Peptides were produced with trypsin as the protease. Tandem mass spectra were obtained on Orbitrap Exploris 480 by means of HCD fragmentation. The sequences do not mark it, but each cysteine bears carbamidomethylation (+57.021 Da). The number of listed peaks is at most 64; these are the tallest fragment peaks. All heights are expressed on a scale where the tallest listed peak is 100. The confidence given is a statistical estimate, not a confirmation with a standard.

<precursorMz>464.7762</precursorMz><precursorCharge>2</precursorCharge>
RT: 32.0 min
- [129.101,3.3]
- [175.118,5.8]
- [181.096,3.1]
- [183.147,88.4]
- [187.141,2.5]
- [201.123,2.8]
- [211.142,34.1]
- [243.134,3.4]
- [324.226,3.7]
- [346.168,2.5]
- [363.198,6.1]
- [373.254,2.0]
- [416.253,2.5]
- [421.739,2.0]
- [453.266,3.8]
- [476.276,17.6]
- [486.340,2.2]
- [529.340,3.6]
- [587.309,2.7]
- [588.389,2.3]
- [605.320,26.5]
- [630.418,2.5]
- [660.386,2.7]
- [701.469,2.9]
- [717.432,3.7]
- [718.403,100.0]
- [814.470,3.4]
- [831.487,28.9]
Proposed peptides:
#1 PILELTSR, 99%
PTMs: none
Chemical formula: C41H73N11O13
Precursor error: -1.2 ppm
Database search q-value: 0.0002
Precursor neutral mass: 927.538 Da
Stretches of unproven order: T6-S7
Annotation: 175.118: y1; 183.147: a2; 211.142: b2; 243.134: int LE; 324.226: b3; 346.168: y3-NH3; 363.198: y3; 416.253: y7 2+; 453.266: b4; 476.276: y4; 587.309: y5-H2O; 605.320: y5; 718.403: y6; 814.470: y7-NH3; 831.487: y7